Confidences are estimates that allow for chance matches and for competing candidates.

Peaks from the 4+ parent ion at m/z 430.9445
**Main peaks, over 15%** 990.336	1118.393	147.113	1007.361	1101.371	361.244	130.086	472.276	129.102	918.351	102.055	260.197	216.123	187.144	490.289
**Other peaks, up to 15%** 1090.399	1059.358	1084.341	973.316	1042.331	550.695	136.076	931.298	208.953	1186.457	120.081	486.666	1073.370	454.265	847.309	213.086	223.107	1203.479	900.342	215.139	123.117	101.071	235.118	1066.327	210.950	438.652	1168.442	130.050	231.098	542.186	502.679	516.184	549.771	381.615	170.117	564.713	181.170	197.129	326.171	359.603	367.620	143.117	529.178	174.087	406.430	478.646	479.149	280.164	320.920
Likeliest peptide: NSYEETLDQLETLK, carrying a calcium ion in place of two protons (+37.947 Da) at an undetermined site (prob. 90%)
Observed mass: 1719.749 Da
Interpreted peaks:
101.071,Q immonium
102.055,E immonium
129.102,y1-H2O
130.086,y1-NH3
136.076,Y immonium
147.113,y1
174.087,a2
187.144,internal TL-CO
197.129,internal TL-H2O
213.086,internal ET-H2O
215.139,internal TL
231.098,internal ET
260.197,y2
361.244,y3
472.276,y4-H2O
490.289,y4
549.771,y9++
973.316,b8-NH3
990.336,b8
1090.399,a9
1101.371,b9-NH3
1118.393,b9

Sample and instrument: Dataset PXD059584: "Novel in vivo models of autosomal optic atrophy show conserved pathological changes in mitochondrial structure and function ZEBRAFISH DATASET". Taxon: Danio rerio. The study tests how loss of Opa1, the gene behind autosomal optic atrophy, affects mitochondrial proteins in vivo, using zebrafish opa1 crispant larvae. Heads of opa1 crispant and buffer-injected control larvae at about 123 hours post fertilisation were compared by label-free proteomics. Conditions of this sample: material: larval heads. Digestion was done with trypsin. Source instrument: Q Exactive. Multiply charged fragments may be listed at their singly charged m/z, since the data were charge-deconvoluted.